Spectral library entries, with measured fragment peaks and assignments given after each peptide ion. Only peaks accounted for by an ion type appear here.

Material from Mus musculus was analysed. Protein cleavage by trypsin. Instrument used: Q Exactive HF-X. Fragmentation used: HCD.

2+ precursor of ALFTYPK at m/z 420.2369
70.066	16	immonium P
84.081	8	immonium K-NH3
86.097	100	immonium L/I
120.081	19	immonium F
129.102	13	y_1-H2O
147.113	10	y_1
157.134	55	a_2
185.129	12	b_2
226.155	6	y_2-H2O
244.165	39	y_2
328.175	1	y_5^2+
407.228	8	y_3
508.277	4	y_4
637.332	2	y_5-H2O
655.346	11	y_5
Probability correct: 0.99

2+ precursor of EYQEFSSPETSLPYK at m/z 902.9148
129.102	40	y_1-H2O
130.087	10	y_1-NH3
136.076	23	immonium Y
147.113	17	y_1
258.109	37	internal-QE
265.118	26	a_2
275.102	21	b_2-H2O
292.130	19	internal-YQ
310.139	7	internal-PET-H2O
310.177	8	y_2
328.152	9	internal-PET
403.161	51	b_3-H2O
405.175	10	internal-QEF
407.229	100	y_3
421.171	22	b_3
520.314	13	y_4
532.203	25	b_4-H2O
550.214	11	b_4
607.347	9	y_5
684.320	5	y_12-NH3^2+
708.393	11	y_6
747.858	10	y_13-H2O^2+
934.486	55	y_8
1003.501	4	y_9-H2O
1021.523	32	y_9
1108.552	51	y_10
1255.617	37	y_11
1367.644	4	y_12-NH3
1384.663	22	y_12
1495.694	3	y_13-NH3
Probability correct: 0.99

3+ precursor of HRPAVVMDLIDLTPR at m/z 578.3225
175.119	29	y_1
255.145	16	y_2-NH3
272.171	18	y_2
281.166	13	b_5^2+
294.167	15	b_2
330.700	20	b_6^2+
373.220	13	y_3
453.734	74	b_8^2+
486.304	50	y_4
510.277	10	b_9^2+
561.326	46	b_5
601.329	100	y_5
632.400	10	a_6
660.395	40	b_6
714.414	52	y_6
791.435	7	b_7
827.499	17	y_7
906.460	60	b_8
942.521	28	y_8
1019.542	22	b_9
1073.568	14	y_9
Probability correct: 0.99